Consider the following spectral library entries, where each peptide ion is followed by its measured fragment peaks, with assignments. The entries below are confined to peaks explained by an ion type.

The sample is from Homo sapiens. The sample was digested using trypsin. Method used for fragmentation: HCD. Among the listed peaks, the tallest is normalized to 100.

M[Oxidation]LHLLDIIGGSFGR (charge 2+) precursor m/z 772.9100
120.081	50	imm F
175.118	19	y1
223.155	19	LH-CO internal
233.131	17	a2
251.149	40	LH internal
334.187	27	b3-CH4SO
380.173	14	b3-H2O
398.182	46	b3
447.270	14	b4-CH4SO
479.261	10	HLLD internal
483.277	13	b8++
511.267	23	b4
580.281	41	y6
624.351	10	b5
642.855	49	y12++
675.384	9	b6-CH4SO
693.366	34	y7
739.375	17	b6
740.916	14	p-CH4SO++
763.914	13	p-H2O++
806.448	44	y8
921.475	68	y9
1034.560	100	y10
1147.645	66	y11
1284.693	22	y12
Estimated confidence: secure